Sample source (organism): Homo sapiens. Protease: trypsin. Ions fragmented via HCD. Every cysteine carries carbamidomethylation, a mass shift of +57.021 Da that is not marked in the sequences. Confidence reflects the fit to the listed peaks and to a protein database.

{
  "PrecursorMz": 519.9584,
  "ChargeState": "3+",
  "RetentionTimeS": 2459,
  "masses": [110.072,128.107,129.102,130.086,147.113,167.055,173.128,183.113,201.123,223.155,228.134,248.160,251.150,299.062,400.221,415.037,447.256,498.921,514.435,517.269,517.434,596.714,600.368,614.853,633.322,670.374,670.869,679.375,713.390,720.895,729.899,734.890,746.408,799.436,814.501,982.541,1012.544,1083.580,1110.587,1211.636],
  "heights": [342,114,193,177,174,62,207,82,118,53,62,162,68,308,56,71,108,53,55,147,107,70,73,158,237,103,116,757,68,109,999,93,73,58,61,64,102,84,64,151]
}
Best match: VTENLRVLGEAQTK (prob. 0.99)
Modified residues: none; Calculated monoisotopic mass: 1556.8522 Da; Share of listed intensity explained: 63%; From protein: Myb-binding protein 1A (MYBBP1A, Q9BQG0); Position in protein: 1063-1076; Species: Homo sapiens; Neutral mass: 1556.853 Da
What each peak is:
129.102 y1-H2O
130.086 y1-NH3
147.113 y1
173.128 a2
183.113 b2-H2O
201.123 b2
228.134 NL internal
248.160 y2
447.256 y4
614.853 y11++
633.322 y6
670.374 y12-H2O++
670.869 y12-H2O++ isotope
679.375 y12++
713.390 b6
720.895 y13-H2O++
729.899 y13++
746.408 y7